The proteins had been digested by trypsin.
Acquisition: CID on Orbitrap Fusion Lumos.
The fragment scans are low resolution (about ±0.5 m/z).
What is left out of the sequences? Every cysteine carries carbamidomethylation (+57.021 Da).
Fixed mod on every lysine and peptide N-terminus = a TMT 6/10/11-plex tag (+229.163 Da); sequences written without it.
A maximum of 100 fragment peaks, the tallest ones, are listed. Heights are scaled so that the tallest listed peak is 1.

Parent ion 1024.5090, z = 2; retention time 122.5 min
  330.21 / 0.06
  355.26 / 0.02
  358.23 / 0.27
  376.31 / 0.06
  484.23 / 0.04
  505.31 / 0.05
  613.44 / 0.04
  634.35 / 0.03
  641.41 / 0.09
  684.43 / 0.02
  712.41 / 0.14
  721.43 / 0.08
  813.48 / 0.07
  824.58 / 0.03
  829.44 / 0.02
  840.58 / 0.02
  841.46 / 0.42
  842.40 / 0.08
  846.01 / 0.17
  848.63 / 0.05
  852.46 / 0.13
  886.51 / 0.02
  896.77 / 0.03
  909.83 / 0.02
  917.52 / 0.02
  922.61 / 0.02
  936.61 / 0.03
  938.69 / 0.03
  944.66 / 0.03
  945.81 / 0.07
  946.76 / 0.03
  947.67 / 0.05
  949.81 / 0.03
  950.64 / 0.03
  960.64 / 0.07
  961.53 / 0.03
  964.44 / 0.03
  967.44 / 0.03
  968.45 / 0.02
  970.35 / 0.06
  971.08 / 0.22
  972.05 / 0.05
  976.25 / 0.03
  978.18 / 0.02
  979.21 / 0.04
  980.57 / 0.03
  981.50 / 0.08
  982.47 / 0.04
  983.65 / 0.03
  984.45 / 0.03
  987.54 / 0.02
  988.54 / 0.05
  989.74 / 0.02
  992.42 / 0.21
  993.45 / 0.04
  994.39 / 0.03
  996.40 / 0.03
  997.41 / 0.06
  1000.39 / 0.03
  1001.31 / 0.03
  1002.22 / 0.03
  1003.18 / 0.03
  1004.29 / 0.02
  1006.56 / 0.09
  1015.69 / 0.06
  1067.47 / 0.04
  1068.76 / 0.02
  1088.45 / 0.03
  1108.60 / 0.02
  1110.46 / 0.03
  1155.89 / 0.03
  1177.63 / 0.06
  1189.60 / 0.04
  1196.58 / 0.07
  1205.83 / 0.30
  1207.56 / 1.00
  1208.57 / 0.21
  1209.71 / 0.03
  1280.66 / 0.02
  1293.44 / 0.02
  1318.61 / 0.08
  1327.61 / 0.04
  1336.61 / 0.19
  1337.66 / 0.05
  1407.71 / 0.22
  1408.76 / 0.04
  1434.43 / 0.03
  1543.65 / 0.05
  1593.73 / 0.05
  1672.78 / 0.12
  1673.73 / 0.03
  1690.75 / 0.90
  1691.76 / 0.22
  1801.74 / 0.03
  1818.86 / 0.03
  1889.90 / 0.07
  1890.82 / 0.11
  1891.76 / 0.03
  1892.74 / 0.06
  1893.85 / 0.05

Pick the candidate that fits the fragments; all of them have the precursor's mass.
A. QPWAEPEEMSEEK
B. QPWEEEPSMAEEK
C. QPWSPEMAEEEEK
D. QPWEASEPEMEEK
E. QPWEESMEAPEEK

Pick A, QPWAEPEEMSEEK. A count of matched b and y ions gives 23 for A, 11 for B, 11 for C, 13 for D and 11 for E.

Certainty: very strong
Identified fragments: [(376.31, "y1 +K"), (505.31, "y2 +E"), (634.35, "y3 +E"), (721.43, "y4 +S"), (852.46, "y5 +M"), (981.50, "y6 +E"), (1110.46, "y7 +E"), (1207.56, "y8 +P"), (1336.61, "y9 +E"), (1407.71, "y10 +A"), (1593.73, "y11 +W"), (1690.75, "y12 +P"), (846.01, "y12 2+"), (358.23, "b1 +Q"), (641.41, "b3 +PW"), (712.41, "b4 +A"), (841.46, "b5 +E"), (1067.47, "b7 +PE"), (1196.58, "b8 +E"), (1327.61, "b9 +M"), (1543.65, "b11 +SE"), (1672.78, "b12 +E"), (964.44, "y6-NH3"), (1189.60, "y8-H2O"), (1318.61, "y9-H2O"), (330.21, "a1"), (613.44, "a3"), (684.43, "a4"), (813.48, "a5"), (842.40, "b5 13C"), (982.47, "y6 13C"), (1208.57, "y8 13C"), (1337.66, "y9 13C"), (1408.76, "y10 13C"), (1691.76, "y12 13C")]